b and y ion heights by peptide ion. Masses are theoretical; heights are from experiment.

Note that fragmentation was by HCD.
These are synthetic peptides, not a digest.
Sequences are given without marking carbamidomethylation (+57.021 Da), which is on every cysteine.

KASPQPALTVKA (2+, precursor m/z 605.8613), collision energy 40
BEGIN PEAKS
(200.139, 30) b2
(218.150, 100) y2
(287.171, 27) b3
(305.171, 15) b6 2+
(317.218, 13) y3
(340.690, 7) b7 2+
(418.266, 12) y4
(447.756, 2) b9 2+
(512.283, 51) b5
(531.350, 7) y5
(609.336, 3) b6
(680.373, 27) b7
(699.440, 33) y7
(793.457, 17) b8
(827.499, 2) y8
(894.504, 13) b9
(924.551, 9) y9
(1011.583, 7) y10
END PEAKS

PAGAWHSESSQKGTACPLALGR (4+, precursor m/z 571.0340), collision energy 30
BEGIN PEAKS
(169.097, 33) b2
(175.119, 13) y1
(226.119, 9) b3
(232.140, 10) y2
(297.156, 14) b4
(310.651, 27) b6 2+
(313.703, 40) y6 2+
(345.224, 22) y3
(354.167, 12) b7 2+
(393.718, 9) y7 2+
(416.262, 69) y4
(418.688, 19) b8 2+
(483.235, 7) b5
(505.720, 6) b10 2+
(529.346, 22) y5
(552.579, 35) b16 3+
(569.749, 9) b11 2+
(600.300, 17) y17 3+
(620.294, 10) b6
(626.398, 100) y6
(646.304, 9) b19 3+
(662.307, 22) b13 2+
(662.327, 22) y18 3+
(686.006, 14) y19 3+
(705.013, 53) y20 3+
(723.380, 22) y14 2+
(728.692, 73) y21 3+
(786.429, 17) y7
(787.901, 14) y15 2+
(828.365, 19) b16 2+
(831.417, 35) y16 2+
(857.466, 9) y8
(1015.535, 12) y10
END PEAKS

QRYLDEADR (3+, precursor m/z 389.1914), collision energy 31
BEGIN PEAKS
(175.119, 97) y1
(181.095, 2) y3 2+
(224.619, 5) b3 2+
(281.161, 1) b4 2+
(285.167, 41) b2
(290.146, 53) y2
(338.674, 1) b5 2+
(361.183, 100) y3
(448.230, 48) b3
(490.226, 81) y4
(519.254, 8) y8 2+
(561.314, 14) b4
(605.253, 68) y5
(676.341, 33) b5
(718.337, 7) y6
(805.384, 4) b6
(881.400, 4) y7
END PEAKS

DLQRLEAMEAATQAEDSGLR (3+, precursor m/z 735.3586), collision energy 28
BEGIN PEAKS
(175.119, 10) y1
(229.118, 4) b2
(288.203, 2) y2
(345.224, 9) y3
(357.177, 2) b3
(378.206, 2) b6 2+
(413.725, 9) b7 2+
(432.257, 24) y4
(438.215, 6) y8 2+
(479.245, 15) b8 2+
(488.738, 14) y9 2+
(513.278, 4) b4
(524.257, 2) y10 2+
(543.766, 57) b9 2+
(547.283, 23) y5
(579.285, 52) b10 2+
(614.803, 17) b11 2+
(626.362, 4) b5
(665.327, 19) b12 2+
(676.326, 56) y6
(729.356, 80) b13 2+
(747.363, 100) y7
(755.405, 21) b6
(764.875, 13) b14 2+
(826.442, 34) b7
(875.422, 43) y8
(924.449, 2) y17 2+
(957.482, 23) b8
(976.469, 46) y9
(988.479, 2) y18 2+
(1047.506, 17) y10
(1086.525, 26) b9
(1118.544, 7) y11
(1157.562, 20) b10
(1228.599, 21) b11
(1247.586, 3) y12
(1329.647, 7) b12
END PEAKS

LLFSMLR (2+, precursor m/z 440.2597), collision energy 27
BEGIN PEAKS
(175.119, 5) y1
(227.175, 17) b2
(288.203, 2) y2
(327.176, 3) y5 2+
(374.244, 1) b3
(383.718, 1) y6 2+
(419.243, 4) y3
(506.276, 22) y4
(653.344, 100) y5
(766.428, 13) y6
END PEAKS

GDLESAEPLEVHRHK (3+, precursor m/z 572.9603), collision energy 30
BEGIN PEAKS
(147.113, 7) y1
(173.056, 7) b2
(284.172, 4) y2
(286.140, 16) b3
(415.182, 4) b4
(440.273, 4) y3
(502.214, 2) b5
(508.293, 49) y8 2+
(577.332, 8) y4
(608.333, 18) y10 2+
(639.304, 3) b12 2+
(651.849, 100) y11 2+
(676.400, 5) y5
(716.371, 58) y12 2+
(772.913, 10) y13 2+
(805.443, 4) y6
(1015.580, 14) y8
END PEAKS

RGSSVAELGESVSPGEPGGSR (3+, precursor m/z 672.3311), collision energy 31
BEGIN PEAKS
(175.119, 16) y1
(237.127, 8) y5 2+
(344.175, 6) b7 2+
(378.685, 32) y8 2+
(400.717, 7) b8 2+
(422.201, 15) y9 2+
(429.227, 13) b9 2+
(473.247, 54) y5
(487.262, 9) b5
(493.749, 5) b10 2+
(537.265, 11) b11 2+
(558.299, 13) b6
(602.289, 5) y6
(630.315, 14) b13 2+
(659.311, 19) y7
(687.342, 49) b7
(756.363, 100) y8
(800.426, 31) b8
(814.400, 7) y17 2+
(843.396, 76) y9
(857.448, 16) b9
(942.464, 10) y10
(986.490, 17) b10
(1029.496, 8) y11
(1073.522, 15) b11
(1172.591, 5) b12
(1215.560, 4) y13
(1259.623, 7) b13
END PEAKS